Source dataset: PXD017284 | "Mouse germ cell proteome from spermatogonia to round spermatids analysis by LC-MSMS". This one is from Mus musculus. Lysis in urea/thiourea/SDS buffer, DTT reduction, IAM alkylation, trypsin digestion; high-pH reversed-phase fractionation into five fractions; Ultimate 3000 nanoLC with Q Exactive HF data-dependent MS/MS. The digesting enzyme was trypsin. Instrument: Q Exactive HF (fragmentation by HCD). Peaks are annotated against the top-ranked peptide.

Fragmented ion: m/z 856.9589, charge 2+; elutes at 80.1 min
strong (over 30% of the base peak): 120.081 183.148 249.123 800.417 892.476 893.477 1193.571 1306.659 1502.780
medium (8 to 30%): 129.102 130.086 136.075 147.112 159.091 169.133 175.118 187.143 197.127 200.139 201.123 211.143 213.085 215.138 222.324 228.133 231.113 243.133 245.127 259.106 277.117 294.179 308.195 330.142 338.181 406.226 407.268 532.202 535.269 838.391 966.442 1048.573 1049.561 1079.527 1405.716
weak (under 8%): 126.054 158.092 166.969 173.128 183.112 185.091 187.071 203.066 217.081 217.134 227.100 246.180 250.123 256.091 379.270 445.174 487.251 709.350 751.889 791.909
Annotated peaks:
- y1 +R, 175.12
- y2 +Y, 338.18
- y5 +LEE, 709.35
- y6 +E, 838.39
- y7 +Q, 966.44
- y8 +L, 1079.53
- y9 +N, 1193.57
- y10 +L, 1306.66
- y11 +V, 1405.72
- y12 +P, 1502.78
- y12++, 751.89
- y13++ +P, 800.42
- b2 +LP, 211.14
- b3 +P, 308.20
- b4 +V, 407.27
- y1-NH3, 158.09
- y13-NH3++, 791.91
- a2, 183.15
- a4, 379.27
- PV-CO internal, 169.13
- PV internal, 197.13
- LN-CO internal, 200.14
- EL-CO internal, 215.14
- LN internal, 228.13
- EL internal, 243.13
- PPV internal, 294.18
- Imm-Y, 136.08
Proposed peptide: LPPVLNLQELEEYR
Certainty: 99%
Next best: nothing close
PTMs: none
Elemental formula: C78H125N19O24
Error: -6.6 ppm
Cleavages seen: 11 of 13
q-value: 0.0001
Protein: Syndetin (Vps50, Q8CI71)
Location: 77-90
Protein's organism: Mus musculus
Stretches of unproven order: L10-E12